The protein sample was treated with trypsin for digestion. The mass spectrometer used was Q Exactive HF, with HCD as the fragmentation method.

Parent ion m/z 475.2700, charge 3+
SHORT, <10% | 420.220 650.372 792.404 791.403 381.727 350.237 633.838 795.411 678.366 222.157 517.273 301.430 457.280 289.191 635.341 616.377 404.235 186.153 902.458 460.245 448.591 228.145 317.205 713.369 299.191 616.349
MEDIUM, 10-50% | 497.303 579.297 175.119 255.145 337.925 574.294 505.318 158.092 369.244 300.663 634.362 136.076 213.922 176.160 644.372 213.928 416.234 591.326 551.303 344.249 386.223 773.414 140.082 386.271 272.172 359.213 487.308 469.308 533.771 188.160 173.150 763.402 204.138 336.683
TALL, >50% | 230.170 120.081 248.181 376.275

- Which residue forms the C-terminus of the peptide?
  Lysine (K).

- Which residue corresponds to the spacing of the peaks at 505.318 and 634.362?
  Between the peaks lies a gap of 129.044, matching glutamate (E), for which the residue mass is 129.043.

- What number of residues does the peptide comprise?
  7 residues.

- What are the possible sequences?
  [+229.1629]-RQFEEEK[+229.1629]
Assignment confidence: 0.99
Competing matches: none in contention

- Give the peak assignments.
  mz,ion
230.170,cleaved tag
120.081,Imm-F
376.275,y1
497.303,b2-NH3
505.318,y2
634.362,y3
644.372,b3-NH3
773.414,b4-NH3
386.271,b1
487.308,y2-H2O
763.402,y4
902.458,b5-NH3
460.245,b5(2+)
616.349,y3-H2O

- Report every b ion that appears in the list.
  b1 and b5.

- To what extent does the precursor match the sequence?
  The m/z calculates to 475.2697, so the error is +0.6 ppm.